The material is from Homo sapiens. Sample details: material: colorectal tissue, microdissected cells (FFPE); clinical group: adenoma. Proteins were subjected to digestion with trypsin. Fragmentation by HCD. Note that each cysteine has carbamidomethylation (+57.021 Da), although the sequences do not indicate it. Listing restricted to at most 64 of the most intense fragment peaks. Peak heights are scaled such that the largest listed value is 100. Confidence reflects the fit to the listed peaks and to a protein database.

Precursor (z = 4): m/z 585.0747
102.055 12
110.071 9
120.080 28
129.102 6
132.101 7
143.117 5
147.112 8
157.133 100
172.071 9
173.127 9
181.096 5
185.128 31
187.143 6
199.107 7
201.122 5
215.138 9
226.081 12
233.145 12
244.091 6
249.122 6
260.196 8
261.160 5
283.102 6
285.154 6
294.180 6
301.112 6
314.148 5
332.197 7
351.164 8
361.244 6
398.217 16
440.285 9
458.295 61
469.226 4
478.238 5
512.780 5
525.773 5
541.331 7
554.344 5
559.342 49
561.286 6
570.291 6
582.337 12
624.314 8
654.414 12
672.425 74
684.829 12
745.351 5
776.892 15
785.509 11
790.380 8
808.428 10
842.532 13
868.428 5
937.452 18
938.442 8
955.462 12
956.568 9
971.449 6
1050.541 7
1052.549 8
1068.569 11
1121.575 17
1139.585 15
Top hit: AIFLHPEPFSIENGLLTPTLK (secure)
PTMs: none
Monoisotopic mass: 2336.2780 Da
Error: -3.6 ppm
Matched intensity: 81%
Backbone bonds with an ion: 15 of 20
Source protein: Long-chain-fatty-acid--CoA ligase 5 (ACSL5, Q9ULC5)
Location: 640-660
Species: Homo sapiens
Neutral mass: 2336.270 Da
Ions assigned: 147.112 = y1, 260.196 = y2, 361.244 = y3, 458.295 = y4, 559.342 = y5, 672.425 = y6, 785.509 = y7, 842.532 = y8, 956.568 = y9, 185.128 = b2, 332.197 = b3, 582.337 = b5, 808.428 = b7, 1052.549 = b9, 1139.585 = b10, 570.291 = b10^2, 776.892 = b14^2, 129.102 = y1-H2O, 440.285 = y4-H2O, 541.331 = y5-H2O, 654.414 = y6-H2O, 1068.569 = y19-NH3^2, 1121.575 = b10-H2O, 561.286 = b10-H2O^2, 157.133 = a2, 554.344 = a5, 172.071 = NG internal, 173.127 = SI-CO internal, 181.096 = TP-H2O internal, 187.143 = LT-CO internal, 199.107 = TP internal, 201.122 = SI internal, 215.138 = LT internal, 226.081 = EN-H2O internal, 244.091 = EN internal, 261.160 = IF internal, 283.102 = ENG-H2O internal, 285.154 = NGL internal, 301.112 = ENG internal, 398.217 = FLH internal, 102.055 = E immonium, 110.071 = H immonium, 120.080 = F immonium